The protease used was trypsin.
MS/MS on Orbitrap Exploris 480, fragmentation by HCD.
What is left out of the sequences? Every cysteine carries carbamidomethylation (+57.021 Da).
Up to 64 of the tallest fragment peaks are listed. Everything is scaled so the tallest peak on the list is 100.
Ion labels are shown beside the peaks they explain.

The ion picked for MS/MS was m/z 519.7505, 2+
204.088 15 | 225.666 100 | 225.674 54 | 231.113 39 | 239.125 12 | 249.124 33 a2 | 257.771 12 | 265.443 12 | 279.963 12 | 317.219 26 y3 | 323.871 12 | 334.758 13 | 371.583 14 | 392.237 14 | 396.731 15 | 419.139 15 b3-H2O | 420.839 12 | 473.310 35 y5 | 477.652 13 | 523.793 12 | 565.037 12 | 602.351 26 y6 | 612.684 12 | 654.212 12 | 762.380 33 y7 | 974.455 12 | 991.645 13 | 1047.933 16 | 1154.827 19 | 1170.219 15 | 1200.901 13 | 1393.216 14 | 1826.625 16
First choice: EFCEGVGLK [0.99]
Formula: C45H71N11O15S | Calculated monoisotopic mass: 1037.4852 Da | Precursor error: +1.2 ppm | Matched intensity: 25% | Stretches of unproven order: E1-F2, G5-V6, G7-K9